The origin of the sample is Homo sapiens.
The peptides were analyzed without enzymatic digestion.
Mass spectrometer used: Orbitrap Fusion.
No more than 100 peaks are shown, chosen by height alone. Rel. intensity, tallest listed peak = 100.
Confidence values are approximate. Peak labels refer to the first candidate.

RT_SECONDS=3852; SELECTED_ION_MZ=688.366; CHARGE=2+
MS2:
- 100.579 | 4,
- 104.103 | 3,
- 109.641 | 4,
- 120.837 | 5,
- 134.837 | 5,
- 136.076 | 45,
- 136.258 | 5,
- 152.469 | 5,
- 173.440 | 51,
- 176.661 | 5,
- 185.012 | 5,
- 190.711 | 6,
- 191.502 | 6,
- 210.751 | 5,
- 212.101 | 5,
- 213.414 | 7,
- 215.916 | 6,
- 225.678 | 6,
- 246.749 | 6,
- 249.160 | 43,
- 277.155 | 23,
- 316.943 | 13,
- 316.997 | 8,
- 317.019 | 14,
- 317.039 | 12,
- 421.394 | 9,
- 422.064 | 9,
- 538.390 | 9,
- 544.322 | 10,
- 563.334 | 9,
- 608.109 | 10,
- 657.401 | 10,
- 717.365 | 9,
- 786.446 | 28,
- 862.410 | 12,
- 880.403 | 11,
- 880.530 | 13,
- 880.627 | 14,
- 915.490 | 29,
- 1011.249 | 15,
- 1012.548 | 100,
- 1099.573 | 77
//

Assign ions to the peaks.
y4 544.322
y5 +I 657.401
y6 +E 786.446
y7 +E 915.490
y8 +P 1012.548
y9 +S 1099.573
b2 +YL 277.155
a2 249.160
Y immonium 136.076

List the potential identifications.
YLSPEEIQRQL - 0.99

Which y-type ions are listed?
y4, y5, y6, y7, y8 and y9.

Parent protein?
MICAL-like protein 2 (MICALL2, Q8IY33), residues 734 to 744.